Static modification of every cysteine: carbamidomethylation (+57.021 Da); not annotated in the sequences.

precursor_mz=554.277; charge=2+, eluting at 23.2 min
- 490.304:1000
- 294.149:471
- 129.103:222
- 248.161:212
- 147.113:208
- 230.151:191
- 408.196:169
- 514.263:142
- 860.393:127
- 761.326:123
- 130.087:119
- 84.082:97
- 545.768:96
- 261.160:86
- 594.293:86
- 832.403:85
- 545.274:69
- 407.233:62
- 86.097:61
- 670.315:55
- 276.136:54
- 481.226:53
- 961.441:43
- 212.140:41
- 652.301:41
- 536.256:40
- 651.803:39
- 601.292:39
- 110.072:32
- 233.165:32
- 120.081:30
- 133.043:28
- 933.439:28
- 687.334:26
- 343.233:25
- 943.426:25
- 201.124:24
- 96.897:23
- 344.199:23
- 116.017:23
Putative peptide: RQ(deam)LDSCVTK
Conf.: confident
Modifications: deamidation on Q2
Formula: C44H78N14O17S
Calculated monoisotopic mass: 1106.5390 Da
Matched intensity: 47%
Cleavages seen: 5 of 8
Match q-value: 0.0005
Taxon: Mus musculus
Precursor neutral mass: 1106.539 Da
Order taken from the database: R1-D4
Peak annotations:
- 490.304:1000 = none
- 294.149:471 = none
- 129.103:222 = y1-H2O
- 248.161:212 = y2
- 147.113:208 = y1
- 230.151:191 = y2-H2O
- 408.196:169 = none
- 514.263:142 = b4
- 860.393:127 = b7
- 761.326:123 = b6
- 130.087:119 = y1-NH3
- 84.082:97 = imm K-NH3
- 545.768:96 = parent-NH3++
- 261.160:86 = none
- 594.293:86 = y5
- 832.403:85 = a7
- 545.274:69 = parent-H2O++
- 407.233:62 = none
- 86.097:61 = imm L/I
- 670.315:55 = none
- 276.136:54 = none
- 481.226:53 = b8++
- 961.441:43 = b8
- 212.140:41 = none
- 652.301:41 = none
- 536.256:40 = none
- 651.803:39 = none
- 601.292:39 = b5
- 110.072:32 = none
- 233.165:32 = none
- 120.081:30 = none
- 133.043:28 = imm C(cam)
- 933.439:28 = y8-H2O
- 687.334:26 = none
- 343.233:25 = none
- 943.426:25 = b8-H2O
- 201.124:24 = none
- 96.897:23 = none
- 344.199:23 = none
- 116.017:23 = none

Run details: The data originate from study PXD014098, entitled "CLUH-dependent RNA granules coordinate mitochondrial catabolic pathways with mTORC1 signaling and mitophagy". In terms of species, the sample is from Mus musculus. Sample conditions: material: primary hepatocytes; genotype: liver-specific Cluh knockout. Digestion: trypsin. Acquired on Q Exactive with HCD.